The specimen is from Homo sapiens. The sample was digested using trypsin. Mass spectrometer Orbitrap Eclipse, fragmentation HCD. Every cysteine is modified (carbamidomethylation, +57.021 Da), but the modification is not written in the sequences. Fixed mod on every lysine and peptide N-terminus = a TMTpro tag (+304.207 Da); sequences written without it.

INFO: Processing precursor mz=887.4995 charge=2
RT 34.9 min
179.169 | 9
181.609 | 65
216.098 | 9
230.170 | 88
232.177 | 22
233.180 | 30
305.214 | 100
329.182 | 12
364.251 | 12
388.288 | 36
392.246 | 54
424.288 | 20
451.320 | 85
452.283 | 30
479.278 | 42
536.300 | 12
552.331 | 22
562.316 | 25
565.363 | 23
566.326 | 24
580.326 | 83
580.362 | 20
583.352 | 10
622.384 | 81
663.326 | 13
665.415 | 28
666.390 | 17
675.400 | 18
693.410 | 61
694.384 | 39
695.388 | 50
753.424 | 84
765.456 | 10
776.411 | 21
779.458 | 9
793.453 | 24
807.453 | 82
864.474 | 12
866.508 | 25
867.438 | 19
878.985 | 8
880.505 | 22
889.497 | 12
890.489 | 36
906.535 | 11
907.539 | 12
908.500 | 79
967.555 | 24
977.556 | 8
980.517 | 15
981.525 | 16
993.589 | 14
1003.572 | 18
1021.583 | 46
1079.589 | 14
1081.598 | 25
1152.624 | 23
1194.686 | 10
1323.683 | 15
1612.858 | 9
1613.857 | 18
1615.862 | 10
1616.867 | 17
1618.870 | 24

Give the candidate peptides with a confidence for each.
{"SSTINTIMGNK": 0.90}

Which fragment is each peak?
451.32: y1+ | 565.36: y2+ | 622.38: y3+ | 753.42: y4+ | 866.51: y5+ | 967.56: y6+ | 1081.60: y7+ | 1194.69: y8+ | 392.25: b1+ | 479.28: b2+ | 580.33: b3+ | 693.41: b4+ | 807.45: b5+ | 908.50: b6+ | 1021.58: b7+ | 1152.62: b8+ | 1323.68: b10+ | 562.32: b3-H2O+ | 675.40: b4-H2O+ | 890.49: b6-H2O+ | 1003.57: b7-H2O+ | 364.25: a1+ | 552.33: a3+ | 665.42: a4+ | 779.46: a5+ | 880.51: a6+ | 993.59: a7+ | 878.99: p-NH3++ | 216.10: int NT | 329.18: int TIN | 305.21: tag ion
Likely interfering peptide: FNQVLGDDEK (2+, m/z 886.99): 566.33: b2+ | 580.36: y2+ | 694.38: b3+ | 695.39: y3+ | 793.45: b4+ | 867.44: y5+ | 906.54: b5+ | 980.52: y6+ | 1079.59: y7+